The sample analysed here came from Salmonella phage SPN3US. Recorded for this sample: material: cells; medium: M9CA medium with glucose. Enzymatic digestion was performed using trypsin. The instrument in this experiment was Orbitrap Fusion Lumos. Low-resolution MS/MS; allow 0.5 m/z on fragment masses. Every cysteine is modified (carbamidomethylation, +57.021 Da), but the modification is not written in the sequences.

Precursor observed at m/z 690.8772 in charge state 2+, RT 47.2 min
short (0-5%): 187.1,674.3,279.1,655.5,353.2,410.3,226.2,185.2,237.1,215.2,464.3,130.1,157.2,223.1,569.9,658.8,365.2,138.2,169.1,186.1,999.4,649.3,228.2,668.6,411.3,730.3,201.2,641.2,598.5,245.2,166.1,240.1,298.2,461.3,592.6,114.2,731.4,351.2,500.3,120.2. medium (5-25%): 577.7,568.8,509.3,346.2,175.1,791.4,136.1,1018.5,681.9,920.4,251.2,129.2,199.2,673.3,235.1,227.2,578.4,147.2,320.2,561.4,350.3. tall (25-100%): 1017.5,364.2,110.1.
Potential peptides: {"LLHPETETALTR": "99%"}
Calculated monoisotopic mass: 1379.7409 Da
Precursor mass error: -0.7 ppm
Backbone bonds with an ion: 6 of 11
Order taken from the database: T6-E7, T8-T11
Assignments: 110.1 = imm(H); 157.2 = y1-18; 175.1 = y1; 199.2 = a2; 227.2 = b2; 346.2 = b3-18; 364.2 = b3; 365.2 = b3 isotope; 461.3 = b4; 509.3 = y9^2; 561.4 = y5; 568.8 = y10-18^2; 577.7 = y10^2; 681.9 = precursor-18^2; 791.4 = y7; 920.4 = y8; 1017.5 = y9; 1018.5 = y9 isotope